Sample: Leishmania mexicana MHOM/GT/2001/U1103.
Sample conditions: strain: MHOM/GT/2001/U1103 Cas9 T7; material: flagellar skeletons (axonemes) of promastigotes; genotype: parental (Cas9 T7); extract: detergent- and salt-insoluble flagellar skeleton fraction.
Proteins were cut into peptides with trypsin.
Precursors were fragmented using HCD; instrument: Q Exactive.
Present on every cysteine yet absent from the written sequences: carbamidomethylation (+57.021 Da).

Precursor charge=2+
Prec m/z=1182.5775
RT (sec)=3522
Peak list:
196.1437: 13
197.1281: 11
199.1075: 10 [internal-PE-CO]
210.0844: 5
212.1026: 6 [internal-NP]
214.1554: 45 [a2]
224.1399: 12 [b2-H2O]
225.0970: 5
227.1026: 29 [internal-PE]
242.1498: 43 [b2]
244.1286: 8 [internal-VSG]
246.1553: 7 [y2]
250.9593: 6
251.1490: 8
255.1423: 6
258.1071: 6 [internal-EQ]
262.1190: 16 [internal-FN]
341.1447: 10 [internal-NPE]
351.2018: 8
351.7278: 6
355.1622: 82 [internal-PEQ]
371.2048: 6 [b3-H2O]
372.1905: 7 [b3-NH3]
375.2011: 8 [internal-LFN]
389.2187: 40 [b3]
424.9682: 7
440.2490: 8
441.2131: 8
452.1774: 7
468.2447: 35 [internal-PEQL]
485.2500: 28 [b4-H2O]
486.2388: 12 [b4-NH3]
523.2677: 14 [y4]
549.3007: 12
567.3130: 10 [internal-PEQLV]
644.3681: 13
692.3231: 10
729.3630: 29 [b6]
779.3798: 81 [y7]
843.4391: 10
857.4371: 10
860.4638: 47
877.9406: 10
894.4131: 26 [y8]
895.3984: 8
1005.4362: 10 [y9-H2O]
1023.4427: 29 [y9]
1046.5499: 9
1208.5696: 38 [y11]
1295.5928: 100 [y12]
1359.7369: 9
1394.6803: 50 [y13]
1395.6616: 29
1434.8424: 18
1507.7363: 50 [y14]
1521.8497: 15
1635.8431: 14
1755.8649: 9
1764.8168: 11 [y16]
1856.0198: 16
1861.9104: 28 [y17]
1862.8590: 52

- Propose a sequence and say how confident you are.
  QLFNPEQLVSGKEDAANNYAR [fairly confident]

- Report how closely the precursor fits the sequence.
  The deviation from the calculated m/z of 1182.5826 is -4.3 ppm.

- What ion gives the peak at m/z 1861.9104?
  Ion y17 is the peak at m/z 1861.9104: the last 17 residues (PEQLVSGKEDAANNYAR), charge 1+.

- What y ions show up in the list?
  y2, y4, y7, y8, y9, y11, y12, y13, y14, y16 and y17.

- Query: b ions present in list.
  b2, b3 and b6.